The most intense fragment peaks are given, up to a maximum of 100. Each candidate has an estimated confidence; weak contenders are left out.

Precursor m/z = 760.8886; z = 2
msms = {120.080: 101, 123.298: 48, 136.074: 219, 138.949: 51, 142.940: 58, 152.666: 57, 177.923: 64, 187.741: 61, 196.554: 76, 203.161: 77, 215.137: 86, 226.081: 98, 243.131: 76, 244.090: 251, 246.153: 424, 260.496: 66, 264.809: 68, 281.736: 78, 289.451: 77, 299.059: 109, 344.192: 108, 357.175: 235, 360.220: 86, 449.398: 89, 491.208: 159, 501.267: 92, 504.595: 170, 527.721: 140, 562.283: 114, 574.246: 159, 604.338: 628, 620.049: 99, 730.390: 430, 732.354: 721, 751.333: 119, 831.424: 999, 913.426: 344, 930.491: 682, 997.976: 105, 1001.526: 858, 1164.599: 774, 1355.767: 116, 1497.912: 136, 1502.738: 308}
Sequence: QDLYAVVSINGDAR
Posterior probability: 99%
PTMs: none | Monoisotopic mass: 1519.7631 Da | Error: -0.3 ppm | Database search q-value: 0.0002
Marked peaks: {"y(8)": 831.424, "y(10)": 1001.526, "y(11)": 1164.599, "y(7)": 732.354, "y(9)": 930.491, "y(2)": 246.153, "b(2)": 244.090, "b(3)": 357.175, "imm(Y)": 136.074, "b(5)-NH3": 574.246, "b(2)-H2O": 226.081, "y(10) 2+": 501.267}

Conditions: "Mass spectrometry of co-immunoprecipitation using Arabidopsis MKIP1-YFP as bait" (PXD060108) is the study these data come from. Sample organism: Arabidopsis thaliana. Recorded for this sample: strain: Col-0; extract: anti-YFP co-immunoprecipitate. Digestion enzyme: trypsin. What were the spectra measured on? Q Exactive. Fragments with a clear isotope pattern were recalculated as singly charged ions.